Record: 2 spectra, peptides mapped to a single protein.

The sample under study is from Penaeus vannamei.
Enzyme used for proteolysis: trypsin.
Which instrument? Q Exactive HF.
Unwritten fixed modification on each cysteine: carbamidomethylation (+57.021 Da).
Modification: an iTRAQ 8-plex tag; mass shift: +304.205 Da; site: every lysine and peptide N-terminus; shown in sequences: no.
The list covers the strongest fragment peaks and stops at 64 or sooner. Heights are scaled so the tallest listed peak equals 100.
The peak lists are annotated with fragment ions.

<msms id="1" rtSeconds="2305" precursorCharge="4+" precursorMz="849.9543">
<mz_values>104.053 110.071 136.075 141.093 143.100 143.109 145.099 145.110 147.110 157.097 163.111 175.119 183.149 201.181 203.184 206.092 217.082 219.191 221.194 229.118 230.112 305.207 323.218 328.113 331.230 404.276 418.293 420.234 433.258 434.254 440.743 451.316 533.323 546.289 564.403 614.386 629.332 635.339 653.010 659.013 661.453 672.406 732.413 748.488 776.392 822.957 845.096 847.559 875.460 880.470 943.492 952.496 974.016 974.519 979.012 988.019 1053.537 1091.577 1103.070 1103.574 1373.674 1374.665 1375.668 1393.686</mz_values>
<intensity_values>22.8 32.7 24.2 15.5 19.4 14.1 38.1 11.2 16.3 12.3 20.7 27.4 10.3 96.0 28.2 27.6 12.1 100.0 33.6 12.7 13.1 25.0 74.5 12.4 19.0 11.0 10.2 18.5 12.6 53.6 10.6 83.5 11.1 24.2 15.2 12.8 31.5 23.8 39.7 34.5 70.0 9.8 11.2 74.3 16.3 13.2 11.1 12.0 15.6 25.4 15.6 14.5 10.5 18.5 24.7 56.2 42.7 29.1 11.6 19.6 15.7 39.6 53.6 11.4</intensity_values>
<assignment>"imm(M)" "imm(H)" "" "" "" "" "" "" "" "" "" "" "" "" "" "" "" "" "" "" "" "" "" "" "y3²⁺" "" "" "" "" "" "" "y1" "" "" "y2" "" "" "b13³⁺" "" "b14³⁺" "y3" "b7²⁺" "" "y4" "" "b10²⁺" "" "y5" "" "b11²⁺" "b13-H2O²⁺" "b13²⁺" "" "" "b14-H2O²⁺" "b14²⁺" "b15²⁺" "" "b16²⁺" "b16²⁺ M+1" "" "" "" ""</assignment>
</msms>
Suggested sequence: AKDHIGIEGDDGSAMVEDTVSPIK
How sure: almost certain

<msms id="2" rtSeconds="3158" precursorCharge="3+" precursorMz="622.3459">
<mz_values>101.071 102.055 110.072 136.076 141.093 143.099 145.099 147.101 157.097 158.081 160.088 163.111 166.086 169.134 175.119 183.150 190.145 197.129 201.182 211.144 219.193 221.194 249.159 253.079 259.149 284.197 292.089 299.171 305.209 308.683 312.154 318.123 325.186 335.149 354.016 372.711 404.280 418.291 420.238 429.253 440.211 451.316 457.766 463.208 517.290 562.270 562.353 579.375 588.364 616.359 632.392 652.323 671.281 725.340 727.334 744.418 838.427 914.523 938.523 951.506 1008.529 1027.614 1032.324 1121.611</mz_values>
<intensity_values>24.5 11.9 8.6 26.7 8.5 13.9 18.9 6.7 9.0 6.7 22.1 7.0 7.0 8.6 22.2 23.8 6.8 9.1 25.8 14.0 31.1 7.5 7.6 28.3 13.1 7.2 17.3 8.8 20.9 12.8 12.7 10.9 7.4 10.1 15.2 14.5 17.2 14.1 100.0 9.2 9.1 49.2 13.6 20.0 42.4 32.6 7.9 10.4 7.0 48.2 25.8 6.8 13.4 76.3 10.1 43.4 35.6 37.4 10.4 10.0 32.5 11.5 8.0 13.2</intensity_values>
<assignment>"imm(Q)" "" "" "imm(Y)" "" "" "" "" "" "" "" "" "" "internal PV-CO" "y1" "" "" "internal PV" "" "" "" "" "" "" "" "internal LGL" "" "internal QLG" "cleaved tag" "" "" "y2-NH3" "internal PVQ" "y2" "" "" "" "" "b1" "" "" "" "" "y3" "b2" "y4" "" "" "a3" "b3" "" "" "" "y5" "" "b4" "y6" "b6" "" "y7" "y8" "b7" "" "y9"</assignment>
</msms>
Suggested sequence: DPVQLGLLYVQCR
How sure: almost certain

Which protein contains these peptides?
Putative talin-1-like (C7M84_017127, A0A423SL58).

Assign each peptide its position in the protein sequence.
DPVQLGLLYVQCR (101-113), AKDHIGIEGDDGSAMVEDTVSPIK (299-322).

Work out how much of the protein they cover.
They cover 9% of the protein, 37 of its 402 residues.